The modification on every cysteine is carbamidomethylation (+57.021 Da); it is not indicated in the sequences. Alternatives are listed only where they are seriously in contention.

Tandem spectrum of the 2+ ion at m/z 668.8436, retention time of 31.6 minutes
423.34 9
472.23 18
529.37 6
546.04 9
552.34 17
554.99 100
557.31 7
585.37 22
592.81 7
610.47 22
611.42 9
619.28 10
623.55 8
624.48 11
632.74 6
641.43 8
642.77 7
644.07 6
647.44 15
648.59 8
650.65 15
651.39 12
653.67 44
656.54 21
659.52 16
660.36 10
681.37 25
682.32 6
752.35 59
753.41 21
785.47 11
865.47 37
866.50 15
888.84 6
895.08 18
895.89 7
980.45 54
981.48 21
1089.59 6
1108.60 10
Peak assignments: {"423.34": "y3", "552.34": "y4", "681.37": "y5", "752.35": "y6", "865.47": "y7", "980.45": "y8", "1108.60": "y9", "554.99": "y9^2", "619.28": "y10^2", "472.23": "b4", "585.37": "b5", "656.54": "b6", "785.47": "b7", "610.47": "y10-H2O^2", "557.31": "a5", "682.32": "y5 isotope", "753.41": "y6 isotope", "866.50": "y7 isotope", "981.48": "y8 isotope"}
Best match: VEKDIAEEFTR
Certainty: 0.99
Error: +4.2 ppm
Intensity explained: 68%
Bonds covered: 8 of 10
Precursor neutral mass: 1335.673 Da
Peptide ends: one end was not made by the enzyme

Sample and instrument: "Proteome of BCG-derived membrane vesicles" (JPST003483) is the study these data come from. Source species: Mycobacterium tuberculosis variant bovis BCG. The proteomes of membrane vesicles (extracellular vesicles) from Mycobacterium bovis BCG were compared between two culture conditions: static culture in Sauton's medium, used for vaccine production, and planktonic culture in Mueller-Hinton II broth. Two samples came from each condition. Recorded for this sample: strain: BCG; material: membrane vesicles; extract: SDS-PAGE in-gel tryptic digest. Enzyme used for proteolysis: trypsin. Instrument of acquisition: LTQ Orbitrap Velos Pro. Expect fragment mass errors of up to 0.5 m/z.